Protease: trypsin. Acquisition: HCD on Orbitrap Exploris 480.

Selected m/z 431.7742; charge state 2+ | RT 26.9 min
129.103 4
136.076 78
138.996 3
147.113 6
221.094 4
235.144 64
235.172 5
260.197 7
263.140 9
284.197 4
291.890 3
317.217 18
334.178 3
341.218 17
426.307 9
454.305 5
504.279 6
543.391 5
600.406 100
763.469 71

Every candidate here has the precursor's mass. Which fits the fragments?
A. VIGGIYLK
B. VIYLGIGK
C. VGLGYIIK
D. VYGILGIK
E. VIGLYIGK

Answer: D
Tally of matched b and y ions: 3 for A, 3 for B, 3 for C, 7 for D and 3 for E.

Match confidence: very strong, 99%
Annotated peaks: 129.103 -> y1-H2O | 136.076 -> imm. Y | 147.113 -> y1 | 221.094 -> internal YG | 235.144 -> a2 | 260.197 -> y2 | 263.140 -> b2 | 284.197 -> internal GIL | 317.217 -> y3 | 334.178 -> internal YGI | 341.218 -> internal GILG | 543.391 -> y5 | 600.406 -> y6 | 763.469 -> y7